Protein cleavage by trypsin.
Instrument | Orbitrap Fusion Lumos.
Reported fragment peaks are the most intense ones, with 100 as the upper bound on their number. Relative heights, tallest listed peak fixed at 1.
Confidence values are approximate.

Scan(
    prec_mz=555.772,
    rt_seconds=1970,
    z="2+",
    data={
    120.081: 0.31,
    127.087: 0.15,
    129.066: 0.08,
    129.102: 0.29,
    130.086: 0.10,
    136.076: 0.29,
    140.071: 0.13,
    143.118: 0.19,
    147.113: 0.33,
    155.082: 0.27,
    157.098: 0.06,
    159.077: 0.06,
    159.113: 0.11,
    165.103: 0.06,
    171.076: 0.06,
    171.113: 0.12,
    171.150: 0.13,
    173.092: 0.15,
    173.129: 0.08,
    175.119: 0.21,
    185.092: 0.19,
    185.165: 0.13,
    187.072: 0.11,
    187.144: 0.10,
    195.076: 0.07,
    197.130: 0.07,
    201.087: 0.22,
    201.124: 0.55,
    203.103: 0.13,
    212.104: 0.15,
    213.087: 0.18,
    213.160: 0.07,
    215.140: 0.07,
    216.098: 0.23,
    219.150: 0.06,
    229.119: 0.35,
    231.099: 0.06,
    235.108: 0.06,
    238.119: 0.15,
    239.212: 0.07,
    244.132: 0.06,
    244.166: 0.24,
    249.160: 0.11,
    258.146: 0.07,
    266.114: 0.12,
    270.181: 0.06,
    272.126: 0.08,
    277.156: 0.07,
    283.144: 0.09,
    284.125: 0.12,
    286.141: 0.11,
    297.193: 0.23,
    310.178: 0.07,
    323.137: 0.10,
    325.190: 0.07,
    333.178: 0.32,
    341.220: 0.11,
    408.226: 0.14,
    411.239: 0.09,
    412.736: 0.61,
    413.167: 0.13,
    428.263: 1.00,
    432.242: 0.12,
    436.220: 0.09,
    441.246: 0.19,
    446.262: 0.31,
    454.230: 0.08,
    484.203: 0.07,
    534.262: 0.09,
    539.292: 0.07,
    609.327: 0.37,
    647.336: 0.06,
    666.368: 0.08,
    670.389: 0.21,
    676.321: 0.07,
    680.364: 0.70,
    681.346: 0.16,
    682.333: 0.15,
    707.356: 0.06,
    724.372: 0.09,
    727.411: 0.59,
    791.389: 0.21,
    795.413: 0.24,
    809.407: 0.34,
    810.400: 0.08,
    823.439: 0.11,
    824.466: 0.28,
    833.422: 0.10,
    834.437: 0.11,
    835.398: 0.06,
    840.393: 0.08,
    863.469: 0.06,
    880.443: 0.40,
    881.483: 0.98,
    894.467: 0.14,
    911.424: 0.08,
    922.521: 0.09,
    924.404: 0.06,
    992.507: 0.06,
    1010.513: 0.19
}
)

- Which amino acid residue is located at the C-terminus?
  Lysine, symbol K.

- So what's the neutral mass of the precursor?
  Result 1109.529 Da; calc: (m/z − 1.00728) × 2.

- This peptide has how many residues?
  Length: 10 residues.

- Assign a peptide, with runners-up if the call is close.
  ETAEAYLGEK (high)

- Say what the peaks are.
  m/z 129.10: y1-H2O
m/z 130.09: y1-NH3
m/z 136.08: imm Y
m/z 147.11: y1
m/z 203.10: a2
m/z 213.09: b2-H2O
m/z 231.10: b2
m/z 258.15: y2-H2O
m/z 272.13: int AEA
m/z 284.13: b3-H2O
m/z 333.18: y3
m/z 413.17: b4-H2O
m/z 446.26: y4
m/z 484.20: b5-H2O
m/z 609.33: y5
m/z 680.36: y6
m/z 791.39: y7-H2O
m/z 809.41: y7
m/z 880.44: y8

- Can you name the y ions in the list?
  y1, y3, y4, y5, y6, y7 and y8.